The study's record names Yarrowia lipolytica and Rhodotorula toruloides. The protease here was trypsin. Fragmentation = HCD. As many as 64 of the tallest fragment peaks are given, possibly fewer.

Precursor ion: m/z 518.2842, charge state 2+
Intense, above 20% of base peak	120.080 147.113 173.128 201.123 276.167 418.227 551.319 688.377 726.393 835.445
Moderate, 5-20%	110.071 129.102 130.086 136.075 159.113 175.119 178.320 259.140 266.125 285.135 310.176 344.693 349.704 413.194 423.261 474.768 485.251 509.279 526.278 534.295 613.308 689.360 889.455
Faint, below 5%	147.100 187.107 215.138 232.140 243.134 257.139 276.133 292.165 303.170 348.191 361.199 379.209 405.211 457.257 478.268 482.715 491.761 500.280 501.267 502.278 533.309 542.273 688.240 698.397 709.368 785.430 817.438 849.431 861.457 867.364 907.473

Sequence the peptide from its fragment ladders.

Taking the precursor at m/z 518.2842 with its charge of 2+, we get a neutral mass of 1034.554 Da.

y ladder (C-terminus first), start = water + proton (19.018):
y1 147.113: +128.095 = K
y2 310.176: +163.063 = Y
y3 423.261: +113.085 = L/I
y4 551.319: +128.058 = Q
y5 688.377: +137.058 = H
y6 835.445: +147.068 = F
Subtract the last y ion from the whole peptide (MH+): 200.12 = a gap that could be L/I + S, or T + V

b ladder (N-terminus first), start = proton (1.007):
b2 201.123: +200.116 = a gap that could be L/I + S, or T + V
b3 348.191: +147.068 = F
b4 485.251: +137.060 = H
b5 613.308: +128.057 = Q
b6 726.393: +113.085 = L/I
b7 889.455: +163.062 = Y
Remainder from the last b ion to MH+ minus water: 128.10 = K

So far the sequence reads (200.116 Da)FHQLYK, with masses in place of the unread parts. Leu and Ile weigh the same, so both are written L.

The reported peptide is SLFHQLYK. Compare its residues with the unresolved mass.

200.116: SL, 200.116 by calculation
Whole peptide: calculated 1034.555 Da, measured 1034.554.

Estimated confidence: 99%
Peak annotations:
  173.13 a2
  835.45 y6
  418.23 y6²⁺
  688.38 y5
  201.12 b2
  147.11 y1
  726.39 b6
  120.08 imm(F)
  551.32 y4
  310.18 y2
  889.46 b7
  129.10 y1-H2O
  130.09 y1-NH3
  613.31 b5
  136.08 imm(Y)
  344.69 y5²⁺
  474.77 y7²⁺
  110.07 imm(H)
  285.14 internal-FH
  413.19 internal-FHQ
  526.28 internal-LFHQ
  485.25 b4
  266.13 internal-HQ
  509.28 precursor-H2O²⁺
  534.30 y4-NH3
  423.26 y3
  379.21 internal-HQL
  457.26 a4
  861.46 a7
  533.31 y4-H2O
  698.40 a6
  542.27 internal-HQLY
  348.19 b3
  257.14 internal-FH-CO
  405.21 internal-QLY
  709.37 b6-NH3
  292.17 y2-H2O